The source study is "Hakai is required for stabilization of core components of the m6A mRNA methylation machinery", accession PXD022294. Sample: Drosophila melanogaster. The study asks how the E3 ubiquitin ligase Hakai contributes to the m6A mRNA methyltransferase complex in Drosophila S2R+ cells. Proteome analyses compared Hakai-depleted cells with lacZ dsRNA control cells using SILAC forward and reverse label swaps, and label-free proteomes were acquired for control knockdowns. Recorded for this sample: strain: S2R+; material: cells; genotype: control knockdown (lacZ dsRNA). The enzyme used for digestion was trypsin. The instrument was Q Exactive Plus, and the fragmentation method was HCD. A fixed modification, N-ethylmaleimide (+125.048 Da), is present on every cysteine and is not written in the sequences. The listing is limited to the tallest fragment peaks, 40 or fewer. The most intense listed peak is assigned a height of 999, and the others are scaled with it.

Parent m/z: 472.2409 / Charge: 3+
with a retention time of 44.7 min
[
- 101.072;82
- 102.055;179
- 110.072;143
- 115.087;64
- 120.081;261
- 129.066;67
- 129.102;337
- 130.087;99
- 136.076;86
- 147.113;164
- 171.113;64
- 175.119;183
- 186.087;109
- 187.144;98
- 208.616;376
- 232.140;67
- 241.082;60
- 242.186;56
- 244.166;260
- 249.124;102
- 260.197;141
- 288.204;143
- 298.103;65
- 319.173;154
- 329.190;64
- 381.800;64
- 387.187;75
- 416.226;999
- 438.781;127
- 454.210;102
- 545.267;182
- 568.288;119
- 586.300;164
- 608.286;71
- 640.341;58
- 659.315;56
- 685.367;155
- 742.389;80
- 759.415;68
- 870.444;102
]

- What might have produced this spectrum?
  VVHSYVGQEPSGR
P(correct): 99%

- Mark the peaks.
  175.119 y1 +R | 232.140 y2 +G | 319.173 y3 +S | 416.226 y4 +P | 208.616 y4^2+ | 545.267 y5 +E | 586.300 b5 | 685.367 b6 +V | 742.389 b7 +G | 870.444 b8 +Q | 568.288 b5-H2O | 186.087 int. GQ | 101.072 imm Q | 102.055 imm E | 110.072 imm H | 136.076 imm Y

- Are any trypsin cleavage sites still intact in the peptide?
  The peptide contains none.

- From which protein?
  glutaminase (Gls, Q1RL13), residues 283 to 295; number of other genes with the same peptide: 1.

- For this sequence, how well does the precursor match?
  Theoretical m/z 472.2406; mass error +0.6 ppm.

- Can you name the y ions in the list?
  y1, y2, y3, y4 and y5.